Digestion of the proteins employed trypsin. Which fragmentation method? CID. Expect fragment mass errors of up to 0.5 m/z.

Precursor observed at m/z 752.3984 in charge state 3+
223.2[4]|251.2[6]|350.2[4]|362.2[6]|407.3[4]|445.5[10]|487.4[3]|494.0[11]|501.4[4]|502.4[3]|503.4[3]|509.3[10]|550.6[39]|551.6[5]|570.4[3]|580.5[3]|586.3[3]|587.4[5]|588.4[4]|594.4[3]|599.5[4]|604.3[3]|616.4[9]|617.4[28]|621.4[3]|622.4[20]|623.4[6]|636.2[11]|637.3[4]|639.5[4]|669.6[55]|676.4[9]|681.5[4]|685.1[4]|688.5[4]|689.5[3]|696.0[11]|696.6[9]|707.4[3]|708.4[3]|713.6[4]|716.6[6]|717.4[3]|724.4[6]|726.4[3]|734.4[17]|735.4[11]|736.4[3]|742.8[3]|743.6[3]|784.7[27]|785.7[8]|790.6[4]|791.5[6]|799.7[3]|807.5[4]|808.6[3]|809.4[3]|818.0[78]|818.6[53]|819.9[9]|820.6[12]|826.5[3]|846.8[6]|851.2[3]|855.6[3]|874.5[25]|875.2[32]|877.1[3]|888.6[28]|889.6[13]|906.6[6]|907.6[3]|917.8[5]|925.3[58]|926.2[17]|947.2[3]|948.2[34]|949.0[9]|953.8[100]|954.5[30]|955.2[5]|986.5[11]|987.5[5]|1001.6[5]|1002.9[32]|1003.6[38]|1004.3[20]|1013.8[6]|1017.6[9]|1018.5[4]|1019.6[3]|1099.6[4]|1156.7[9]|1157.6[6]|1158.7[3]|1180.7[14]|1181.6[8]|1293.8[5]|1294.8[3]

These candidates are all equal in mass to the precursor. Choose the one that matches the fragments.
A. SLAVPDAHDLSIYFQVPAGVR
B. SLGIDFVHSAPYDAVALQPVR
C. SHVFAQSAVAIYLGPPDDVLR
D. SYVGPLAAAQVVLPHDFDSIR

SYVGPLAAAQVVLPHDFDSIR, choice D.

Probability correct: 0.99
What each peak is: 223.2 (a2); 251.2 (b2); 350.2 (b3); 407.3 (b4); 445.5 (y7++); 494.0 (y8++ or y13-H2O+++); 550.6 (y9++); 617.4 (b6); 636.2 (y18+++); 688.5 (b7); 713.6 (y12++); 734.4 (y6-H2O); 784.7 (y14++); 874.5 (b17-H2O++); 925.3 (y17++); 953.8 (y18++); 986.5 (y8); 987.5 (y8 13C); 1002.9 (y19++); 1099.6 (y9); 1156.7 (b12); 1157.6 (b12 13C); 1180.7 (y10-H2O); 1181.6 (y10-H2O 13C)